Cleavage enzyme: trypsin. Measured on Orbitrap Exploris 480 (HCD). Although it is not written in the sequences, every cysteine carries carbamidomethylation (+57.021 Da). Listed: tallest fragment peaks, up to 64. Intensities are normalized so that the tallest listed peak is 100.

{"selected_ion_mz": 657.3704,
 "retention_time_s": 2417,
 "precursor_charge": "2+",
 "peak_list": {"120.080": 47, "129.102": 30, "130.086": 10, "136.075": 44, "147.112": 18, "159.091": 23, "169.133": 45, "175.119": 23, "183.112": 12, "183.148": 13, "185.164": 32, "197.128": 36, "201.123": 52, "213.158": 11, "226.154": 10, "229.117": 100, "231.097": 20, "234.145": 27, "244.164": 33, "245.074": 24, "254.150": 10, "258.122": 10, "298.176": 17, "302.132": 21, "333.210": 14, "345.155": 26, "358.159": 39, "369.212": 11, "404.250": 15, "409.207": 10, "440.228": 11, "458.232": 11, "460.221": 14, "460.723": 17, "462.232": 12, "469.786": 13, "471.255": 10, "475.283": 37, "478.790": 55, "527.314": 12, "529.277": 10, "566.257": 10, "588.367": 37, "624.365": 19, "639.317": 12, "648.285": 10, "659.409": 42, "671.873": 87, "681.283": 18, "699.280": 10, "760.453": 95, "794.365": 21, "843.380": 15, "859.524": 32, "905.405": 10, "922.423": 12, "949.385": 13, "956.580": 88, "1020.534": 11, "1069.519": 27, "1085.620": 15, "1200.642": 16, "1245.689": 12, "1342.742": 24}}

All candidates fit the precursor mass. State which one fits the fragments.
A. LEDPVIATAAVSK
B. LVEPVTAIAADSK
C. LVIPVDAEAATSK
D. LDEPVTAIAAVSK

D; LDEPVTAIAAVSK.

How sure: 0.99
Fragment matches: {"147.112": "y1", "234.145": "y2", "333.210": "y3", "404.250": "y4", "475.283": "y5", "588.367": "y6", "659.409": "y7", "760.453": "y8", "859.524": "y9", "956.580": "y10", "478.790": "y10++", "1085.620": "y11", "1200.642": "y12", "229.117": "b2", "358.159": "b3", "129.102": "y1-H2O", "130.086": "y1-NH3", "469.786": "y10-H2O++", "201.123": "a2", "169.133": "internal PV-CO", "197.128": "internal PV", "245.074": "internal DE", "298.176": "internal PVT", "369.212": "internal PVTA"}